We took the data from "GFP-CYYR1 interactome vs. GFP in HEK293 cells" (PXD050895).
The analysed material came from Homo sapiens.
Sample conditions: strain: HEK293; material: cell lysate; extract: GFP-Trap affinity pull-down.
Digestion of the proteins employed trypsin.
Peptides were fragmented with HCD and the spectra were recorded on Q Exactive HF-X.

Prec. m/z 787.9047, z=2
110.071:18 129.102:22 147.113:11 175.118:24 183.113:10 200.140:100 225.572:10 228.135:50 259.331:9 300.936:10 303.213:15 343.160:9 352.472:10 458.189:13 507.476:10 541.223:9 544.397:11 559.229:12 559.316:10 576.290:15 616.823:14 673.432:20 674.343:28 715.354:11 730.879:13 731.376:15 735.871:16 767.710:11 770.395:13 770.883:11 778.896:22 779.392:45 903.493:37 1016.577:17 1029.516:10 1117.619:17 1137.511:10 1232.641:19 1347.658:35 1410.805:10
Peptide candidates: {"NLDDTIDDEKLRK": "near certain"}
Modified residues: none
Calculated mass: 1573.7948 Da
Precursor mass error: +0.1 ppm
Explained intensity: 72%
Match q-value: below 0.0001
Precursor neutral mass: 1573.795 Da
Order not fixed by the main ion series: K10-L11
Marked peaks: y1 = 147.113 | y2 = 303.213 | y4 = 544.397 | y5 = 673.432 | y7 = 903.493 | y8 = 1016.577 | y9 = 1117.619 | y9^2 = 559.316 | y10 = 1232.641 | y10^2 = 616.823 | y11 = 1347.658 | y11^2 = 674.343 | y12^2 = 730.879 | b2 = 228.135 | b3 = 343.160 | b4 = 458.189 | b5 = 559.229 | y1-H2O = 129.102 | b5-H2O = 541.223 | a2 = 200.140 | parent-H2O^2 = 778.896 | parent-NH3^2 = 779.392 | y12^2 13C = 731.376